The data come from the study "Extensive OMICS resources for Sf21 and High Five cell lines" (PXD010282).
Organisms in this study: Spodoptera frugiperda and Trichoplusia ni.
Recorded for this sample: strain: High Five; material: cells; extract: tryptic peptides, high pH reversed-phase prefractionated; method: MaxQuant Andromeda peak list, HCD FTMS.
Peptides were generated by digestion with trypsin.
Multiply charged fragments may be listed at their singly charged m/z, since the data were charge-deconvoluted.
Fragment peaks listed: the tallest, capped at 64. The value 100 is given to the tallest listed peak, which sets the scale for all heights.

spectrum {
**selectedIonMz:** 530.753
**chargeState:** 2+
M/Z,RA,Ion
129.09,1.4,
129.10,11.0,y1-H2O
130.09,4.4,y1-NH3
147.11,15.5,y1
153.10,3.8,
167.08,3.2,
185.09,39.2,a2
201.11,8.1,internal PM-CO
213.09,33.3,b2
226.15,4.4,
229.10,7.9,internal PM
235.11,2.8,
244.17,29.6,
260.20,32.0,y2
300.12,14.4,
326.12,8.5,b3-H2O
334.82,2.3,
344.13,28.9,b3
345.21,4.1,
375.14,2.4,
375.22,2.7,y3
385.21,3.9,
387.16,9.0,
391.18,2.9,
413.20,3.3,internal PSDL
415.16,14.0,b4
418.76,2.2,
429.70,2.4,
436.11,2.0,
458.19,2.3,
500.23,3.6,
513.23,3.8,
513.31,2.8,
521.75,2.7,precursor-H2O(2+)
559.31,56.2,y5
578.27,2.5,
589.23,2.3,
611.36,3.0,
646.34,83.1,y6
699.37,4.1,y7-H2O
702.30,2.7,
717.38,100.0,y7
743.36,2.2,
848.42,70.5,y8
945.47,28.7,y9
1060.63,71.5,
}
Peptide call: DPMASPSDLK
ID confidence: near certain, 99%
PTMs: none; Chemical formula: C44H73N11O17S; Intensity explained: 75%; Cleavages seen: 8 of 9; Residues whose order the peaks leave open: P6-S7